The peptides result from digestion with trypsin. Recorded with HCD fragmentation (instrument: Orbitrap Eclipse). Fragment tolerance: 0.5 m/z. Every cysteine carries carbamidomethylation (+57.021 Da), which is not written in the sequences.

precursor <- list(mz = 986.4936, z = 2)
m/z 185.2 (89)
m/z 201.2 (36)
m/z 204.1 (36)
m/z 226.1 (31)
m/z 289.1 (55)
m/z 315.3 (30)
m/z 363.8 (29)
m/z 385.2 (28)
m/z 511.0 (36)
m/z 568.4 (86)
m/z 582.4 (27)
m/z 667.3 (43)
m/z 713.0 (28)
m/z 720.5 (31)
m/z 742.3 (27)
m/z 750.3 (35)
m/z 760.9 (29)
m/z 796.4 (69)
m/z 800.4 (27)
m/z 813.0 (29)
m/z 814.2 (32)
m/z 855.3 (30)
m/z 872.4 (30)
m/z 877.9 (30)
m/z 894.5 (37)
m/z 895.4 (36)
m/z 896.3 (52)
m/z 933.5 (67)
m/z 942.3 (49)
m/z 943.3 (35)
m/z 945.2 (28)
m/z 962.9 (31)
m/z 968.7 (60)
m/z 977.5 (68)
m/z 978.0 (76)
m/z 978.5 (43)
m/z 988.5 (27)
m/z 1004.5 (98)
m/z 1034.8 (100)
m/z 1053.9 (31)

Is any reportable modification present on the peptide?
None.

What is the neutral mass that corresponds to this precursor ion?
Neutral mass: 1970.973 Da; formula: (m/z − 1.00728) × 2.

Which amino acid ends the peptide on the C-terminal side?
Lysine, K.

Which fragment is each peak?
  568.4 y5
  667.3 y6
  796.4 y7
  933.5 y8
  1004.5 y9
  894.5 y17^2+
  185.2 b2
  742.3 b8
  855.3 b9
  968.7 b10
  289.1 y2-18
  977.5 p-18^2+

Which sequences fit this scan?
AICAGPTALLAHEVGFGCK (almost certain)

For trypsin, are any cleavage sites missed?
Zero.

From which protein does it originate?
Parkinson disease protein 7 homolog (Park7, Q99LX0), residues 104 to 122.

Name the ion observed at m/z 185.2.
The ion at m/z 185.2 is b2, corresponding to the first 2 residues (AI), charge 1+.